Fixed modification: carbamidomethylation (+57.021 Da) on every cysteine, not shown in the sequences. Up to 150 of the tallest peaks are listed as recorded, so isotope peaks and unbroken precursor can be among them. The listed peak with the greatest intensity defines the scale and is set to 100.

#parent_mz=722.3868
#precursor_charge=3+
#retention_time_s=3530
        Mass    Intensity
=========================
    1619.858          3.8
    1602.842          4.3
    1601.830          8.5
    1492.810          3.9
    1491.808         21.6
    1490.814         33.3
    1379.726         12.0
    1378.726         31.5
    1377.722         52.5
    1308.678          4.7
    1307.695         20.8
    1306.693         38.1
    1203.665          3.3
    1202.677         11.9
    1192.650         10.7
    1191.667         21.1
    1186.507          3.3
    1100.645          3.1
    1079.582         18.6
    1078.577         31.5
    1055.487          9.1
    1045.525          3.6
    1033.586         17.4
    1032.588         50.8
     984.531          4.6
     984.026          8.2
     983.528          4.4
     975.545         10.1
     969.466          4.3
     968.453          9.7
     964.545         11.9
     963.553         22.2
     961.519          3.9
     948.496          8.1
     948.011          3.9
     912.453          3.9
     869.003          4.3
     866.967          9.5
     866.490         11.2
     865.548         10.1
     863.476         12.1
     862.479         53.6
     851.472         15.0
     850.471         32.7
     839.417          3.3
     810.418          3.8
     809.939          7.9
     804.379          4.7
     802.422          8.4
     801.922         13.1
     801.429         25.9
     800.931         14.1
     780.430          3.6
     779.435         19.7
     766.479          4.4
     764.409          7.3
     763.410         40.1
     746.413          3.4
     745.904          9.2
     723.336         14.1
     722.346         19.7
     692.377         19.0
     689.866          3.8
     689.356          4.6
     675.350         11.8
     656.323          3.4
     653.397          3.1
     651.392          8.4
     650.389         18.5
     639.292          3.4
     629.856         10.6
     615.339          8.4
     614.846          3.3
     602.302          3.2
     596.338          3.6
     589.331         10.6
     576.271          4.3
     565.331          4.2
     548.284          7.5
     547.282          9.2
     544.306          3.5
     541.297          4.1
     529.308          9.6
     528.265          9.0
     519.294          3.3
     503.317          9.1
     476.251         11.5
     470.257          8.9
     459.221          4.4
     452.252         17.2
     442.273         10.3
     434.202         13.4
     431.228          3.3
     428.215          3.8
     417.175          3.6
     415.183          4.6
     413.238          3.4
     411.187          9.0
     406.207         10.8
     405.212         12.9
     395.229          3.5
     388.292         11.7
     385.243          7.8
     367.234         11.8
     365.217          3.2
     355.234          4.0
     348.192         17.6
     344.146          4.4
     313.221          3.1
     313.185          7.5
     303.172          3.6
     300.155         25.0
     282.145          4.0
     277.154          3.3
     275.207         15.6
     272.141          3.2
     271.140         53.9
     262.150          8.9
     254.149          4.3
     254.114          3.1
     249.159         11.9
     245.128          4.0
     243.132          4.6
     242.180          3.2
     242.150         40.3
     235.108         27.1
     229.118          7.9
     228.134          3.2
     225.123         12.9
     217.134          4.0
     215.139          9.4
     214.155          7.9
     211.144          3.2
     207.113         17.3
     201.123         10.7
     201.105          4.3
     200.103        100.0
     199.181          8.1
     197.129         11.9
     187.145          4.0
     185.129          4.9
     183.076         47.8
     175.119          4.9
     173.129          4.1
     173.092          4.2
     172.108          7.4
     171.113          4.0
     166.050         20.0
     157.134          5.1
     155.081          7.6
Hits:
1. AQAYIQLADLDLAEFDIKK (confidence 0.99)
Monoisotopic mass: 2164.1416 Da
Mass error: -1.4 ppm
Share of listed intensity explained: 58%
Precursor neutral mass: 2164.139 Da
Order not shown by the fragments: A1-Q2
Peak assignments: y2 275.21, y3 388.29, y4 503.32, y5 650.39, y6 779.44, y7 850.47, y8 963.55, y9 1078.58, y10 1191.67, y10^2+ 596.34, y11 1306.69, y12 1377.72, y12^2+ 689.36, y13 1490.81, y13^2+ 745.90, y14^2+ 809.94, y15^2+ 866.49, y16^2+ 948.01, y17^2+ 983.53, b2 200.10, b3 271.14, b4 434.20, b5 547.28, b6 675.35, y14-NH3 1601.83, y14-H2O^2+ 800.93, y14-NH3^2+ 801.43, b2-NH3 183.08, b3-NH3 254.11, b4-NH3 417.18, a2 172.11, a4 406.21, a5 519.29, int. LA-CO 157.13, int. LA 185.13, int. DL-CO 201.12, int. AY-CO 207.11, int. IQ-CO 214.16, int. DL 229.12, int. AY 235.11, int. IQ 242.15, int. YI-CO 249.16, int. YI 277.15, int. QLA 313.19, int. DLD 344.15, int. AYI 348.19, int. IQL 355.23, int. YIQ 405.21, int. ADLD 415.18, int. QLAD 428.22, int. QAYI 476.25, b2 13C 201.11, b3 13C 272.14, y5 13C 651.39, y7 13C 851.47, y17^2+ 13C 984.03, y17^2+ 13C2 984.53, y9 13C 1079.58, y11 13C 1307.70, y12 13C 1378.73, y12 13C2 1379.73, y13 13C 1491.81, y13 13C2 1492.81, y14-NH3 13C 1602.84
Another precursor seems to contribute: ELGIGIVAYSPLGR, charge 2, m/z 722.91; its peaks: y1 175.12, b2 243.13, b3 300.16, b4 413.24, y5 529.31, y6 692.38, y7 763.41, y8 862.48, y10 1032.59

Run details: Cleavage enzyme: trypsin. Spectrometer: Q Exactive HF.